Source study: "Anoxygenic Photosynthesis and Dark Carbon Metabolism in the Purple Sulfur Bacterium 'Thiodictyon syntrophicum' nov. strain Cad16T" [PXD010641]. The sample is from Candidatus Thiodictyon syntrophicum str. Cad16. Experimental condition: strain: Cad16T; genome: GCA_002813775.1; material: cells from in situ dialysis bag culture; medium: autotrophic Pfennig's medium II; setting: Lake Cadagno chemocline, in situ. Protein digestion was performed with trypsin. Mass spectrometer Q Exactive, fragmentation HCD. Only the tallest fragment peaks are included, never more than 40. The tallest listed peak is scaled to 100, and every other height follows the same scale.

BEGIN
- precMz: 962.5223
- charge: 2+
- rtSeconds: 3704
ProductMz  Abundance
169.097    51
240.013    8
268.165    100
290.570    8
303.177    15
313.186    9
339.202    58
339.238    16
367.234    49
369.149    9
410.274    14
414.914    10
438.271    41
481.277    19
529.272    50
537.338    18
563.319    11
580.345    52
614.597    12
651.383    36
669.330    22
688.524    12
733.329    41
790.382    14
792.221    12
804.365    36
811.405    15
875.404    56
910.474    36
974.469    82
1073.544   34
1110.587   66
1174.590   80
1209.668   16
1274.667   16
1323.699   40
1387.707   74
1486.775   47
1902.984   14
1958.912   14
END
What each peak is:
169.10	int(AP)
268.17	b3
303.18	y2
313.19	int(VVN)
339.20	b4
367.23	int(PAVV)
410.27	a5
438.27	b5
481.28	int(PAVVN)
529.27	y4
537.34	b6
580.35	int(PAVVNV)
651.38	b7
669.33	y6-CH4SO
733.33	y6
804.37	y7
811.41	y8-CH4SO
875.40	y8
910.47	y9-CH4SO
974.47	y9
1073.54	y10
1110.59	y11-CH4SO
1174.59	y11
1323.70	y13-CH4SO
1387.71	y13
1486.78	y14
Leading candidate: VAPAVVNVTVVAAGM[+15.9949]PEQR (confidence 0.99)
Monoisotopic mass: 1923.0248 Da
Precursor mass error: +2.7 ppm
Share of listed intensity explained: 87%
Observed mass: 1923.030 Da
Order not fixed by the main ion series: V1-P3, G14-M15, P16-E17, Q18-R19